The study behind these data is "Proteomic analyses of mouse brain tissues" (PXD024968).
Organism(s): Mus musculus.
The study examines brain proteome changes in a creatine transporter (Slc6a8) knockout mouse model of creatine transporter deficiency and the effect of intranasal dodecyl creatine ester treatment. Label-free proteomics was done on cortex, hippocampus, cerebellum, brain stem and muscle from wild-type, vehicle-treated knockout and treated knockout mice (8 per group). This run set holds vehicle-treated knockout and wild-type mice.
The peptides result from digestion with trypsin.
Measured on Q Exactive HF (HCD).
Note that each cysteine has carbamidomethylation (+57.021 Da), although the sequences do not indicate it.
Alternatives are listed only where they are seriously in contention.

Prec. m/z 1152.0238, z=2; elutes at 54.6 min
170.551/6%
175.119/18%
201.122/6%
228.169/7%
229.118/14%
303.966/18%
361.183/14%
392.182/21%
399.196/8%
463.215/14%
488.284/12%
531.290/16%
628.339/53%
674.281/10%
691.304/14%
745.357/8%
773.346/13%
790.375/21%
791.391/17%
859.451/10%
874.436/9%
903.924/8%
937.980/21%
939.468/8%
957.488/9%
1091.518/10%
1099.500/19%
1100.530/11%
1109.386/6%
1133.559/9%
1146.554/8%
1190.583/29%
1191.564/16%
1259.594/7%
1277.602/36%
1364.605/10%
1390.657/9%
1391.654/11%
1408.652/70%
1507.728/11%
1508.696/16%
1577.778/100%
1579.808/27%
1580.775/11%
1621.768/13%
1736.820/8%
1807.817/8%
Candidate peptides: no peptide assigned
Neutral mass: 2302.033 Da